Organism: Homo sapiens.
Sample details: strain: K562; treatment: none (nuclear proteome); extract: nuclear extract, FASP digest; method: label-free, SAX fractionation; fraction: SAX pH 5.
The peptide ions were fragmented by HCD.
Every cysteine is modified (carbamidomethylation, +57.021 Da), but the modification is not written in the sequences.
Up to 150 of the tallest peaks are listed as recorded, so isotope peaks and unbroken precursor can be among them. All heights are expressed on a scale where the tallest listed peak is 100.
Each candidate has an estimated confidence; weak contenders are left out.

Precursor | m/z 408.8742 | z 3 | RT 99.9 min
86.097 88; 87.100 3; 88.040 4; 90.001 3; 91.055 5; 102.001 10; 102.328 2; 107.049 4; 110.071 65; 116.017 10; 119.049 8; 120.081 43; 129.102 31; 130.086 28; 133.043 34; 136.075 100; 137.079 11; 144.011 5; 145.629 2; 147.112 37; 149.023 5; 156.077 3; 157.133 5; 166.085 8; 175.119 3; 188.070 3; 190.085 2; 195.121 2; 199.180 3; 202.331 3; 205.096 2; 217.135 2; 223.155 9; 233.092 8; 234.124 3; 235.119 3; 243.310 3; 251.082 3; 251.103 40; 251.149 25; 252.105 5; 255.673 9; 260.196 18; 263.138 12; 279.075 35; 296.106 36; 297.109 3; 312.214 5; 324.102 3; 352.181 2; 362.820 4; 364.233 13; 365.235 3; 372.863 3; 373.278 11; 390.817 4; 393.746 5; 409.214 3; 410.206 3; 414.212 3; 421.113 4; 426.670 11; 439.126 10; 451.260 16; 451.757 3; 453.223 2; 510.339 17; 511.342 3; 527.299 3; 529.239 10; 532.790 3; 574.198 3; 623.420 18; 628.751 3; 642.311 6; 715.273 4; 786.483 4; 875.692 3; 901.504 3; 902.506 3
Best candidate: CYDYLHILK
Confidence in the match: 0.99
Modifications: only the fixed ones | Precursor error: -0.1 ppm | Backbone bonds with an ion: 8 of 8 | Protein: Exportin-T (XPOT, O43592) | Residues: 351-359 | Protein's organism: Homo sapiens | Observed mass: 1223.601 Da | Residues the ladder does not order: none
Explained peaks:
y1	147.112
y2	260.196
y3	373.278
y4	510.339
y4²⁺	255.673
y5	623.420
y5²⁺	312.214
y6	786.483
y6²⁺	393.746
y7	901.504
y7²⁺	451.260
y8²⁺	532.790
b2	324.102
b3	439.126
b5	715.273
b6²⁺	426.670
y1-H2O	129.102
y1-NH3	130.086
b3-H2O	421.113
a1	133.043
a2	296.106
LH-CO internal	223.155
LH internal	251.149
LHI internal	364.233
YLH internal	414.212
YLHI internal	527.299
DYLH internal	529.239
L/I immonium	86.097
D immonium	88.040
H immonium	110.071
Y immonium	136.075
L/I immonium+i	87.100
Y immonium+i	137.079
a2+i	297.109
LHI internal+i	365.235
y4+i	511.342